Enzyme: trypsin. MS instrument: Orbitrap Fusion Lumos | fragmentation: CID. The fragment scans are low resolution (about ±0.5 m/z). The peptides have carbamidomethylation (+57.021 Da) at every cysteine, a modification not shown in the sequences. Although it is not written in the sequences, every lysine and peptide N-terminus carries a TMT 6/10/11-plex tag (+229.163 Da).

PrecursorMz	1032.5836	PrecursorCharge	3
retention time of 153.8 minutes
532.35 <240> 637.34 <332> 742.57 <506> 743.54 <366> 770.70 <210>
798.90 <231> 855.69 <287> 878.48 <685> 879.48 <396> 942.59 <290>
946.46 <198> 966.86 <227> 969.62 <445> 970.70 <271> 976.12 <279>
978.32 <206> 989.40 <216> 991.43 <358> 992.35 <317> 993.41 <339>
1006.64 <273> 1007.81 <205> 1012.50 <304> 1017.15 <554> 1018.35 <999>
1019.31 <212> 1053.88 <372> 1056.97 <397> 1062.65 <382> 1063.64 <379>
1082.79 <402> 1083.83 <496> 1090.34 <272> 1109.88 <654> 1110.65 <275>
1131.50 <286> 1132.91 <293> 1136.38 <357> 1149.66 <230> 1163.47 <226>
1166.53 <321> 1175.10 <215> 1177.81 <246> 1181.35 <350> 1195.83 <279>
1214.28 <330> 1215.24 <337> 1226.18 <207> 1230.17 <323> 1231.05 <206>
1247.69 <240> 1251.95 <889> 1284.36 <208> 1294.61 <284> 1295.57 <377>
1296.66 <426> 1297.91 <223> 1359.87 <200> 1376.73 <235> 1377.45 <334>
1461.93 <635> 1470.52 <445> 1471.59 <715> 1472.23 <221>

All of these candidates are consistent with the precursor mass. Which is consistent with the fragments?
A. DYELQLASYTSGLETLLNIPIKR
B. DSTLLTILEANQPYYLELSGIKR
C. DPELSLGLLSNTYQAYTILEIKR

Candidate A: DYELQLASYTSGLETLLNIPIKR.

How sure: near certain
Peak identities: y2 at 532.35 | b3 at 637.34 | y4 at 742.57 | y12(2+) at 798.90 | y5 at 855.69 | b5 at 878.48 | b5+i at 879.48 | y6 at 969.62 | y6+i at 970.70 | b6 at 991.43 | b7 at 1062.65 | y7 at 1082.79 | y18(2+) at 1109.88 | b8 at 1149.66 | b19(2+) or y8-H2O at 1177.81 | y8 at 1195.83 | b20(2+) at 1226.18 | y20(2+) at 1230.17 | b9-H2O or y21(2+) at 1294.61 | y22(2+) at 1376.73